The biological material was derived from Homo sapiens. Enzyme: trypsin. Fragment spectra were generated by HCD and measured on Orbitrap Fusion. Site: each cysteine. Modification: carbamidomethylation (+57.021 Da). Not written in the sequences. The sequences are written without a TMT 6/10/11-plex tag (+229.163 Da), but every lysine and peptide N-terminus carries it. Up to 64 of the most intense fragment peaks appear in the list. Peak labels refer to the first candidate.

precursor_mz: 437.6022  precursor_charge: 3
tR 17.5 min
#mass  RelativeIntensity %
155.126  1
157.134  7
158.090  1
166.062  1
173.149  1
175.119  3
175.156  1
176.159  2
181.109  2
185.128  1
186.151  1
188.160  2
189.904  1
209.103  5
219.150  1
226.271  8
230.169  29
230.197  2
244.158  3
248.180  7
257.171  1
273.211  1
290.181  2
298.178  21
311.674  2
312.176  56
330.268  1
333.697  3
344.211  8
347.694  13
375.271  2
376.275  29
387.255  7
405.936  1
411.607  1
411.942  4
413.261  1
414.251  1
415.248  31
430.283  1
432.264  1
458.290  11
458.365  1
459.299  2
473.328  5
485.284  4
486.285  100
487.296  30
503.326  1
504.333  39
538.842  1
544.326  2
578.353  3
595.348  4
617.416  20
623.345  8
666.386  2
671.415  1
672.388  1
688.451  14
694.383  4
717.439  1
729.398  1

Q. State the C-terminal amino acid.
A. Lysine (K).

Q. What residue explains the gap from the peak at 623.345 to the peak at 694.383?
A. The difference is 71.038, which corresponds to alanine (A), residue mass 71.037.

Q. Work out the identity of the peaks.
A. b3 = 486.285 | b4 2+ = 312.176 | y2 = 504.333 | b2 = 415.248 | tag ion = 230.169 | y1 = 376.275 | y3 = 617.416 | y4 = 688.451 | b5 2+ = 347.694 | a3 = 458.290 | b1 = 344.211 | b4 = 623.345 | int. AI-CO = 157.134 | a2 = 387.255 | int. AH = 209.103 | b5 = 694.383 | a4 = 595.348 | y2-NH3 2+ = 244.158 | int. AH-CO = 181.109 | a5 = 666.386 | int. AI = 185.128 | y5 2+ = 413.261

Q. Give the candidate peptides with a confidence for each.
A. NAAHAIQK
Chance of being right: 99%
Competing matches: nothing close

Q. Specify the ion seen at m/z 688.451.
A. m/z 688.451: y4, the last 4 residues (AIQK), charge 1+.

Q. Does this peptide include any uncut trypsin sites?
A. There are none.

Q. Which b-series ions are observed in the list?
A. b1, b2, b3, b4 and b5.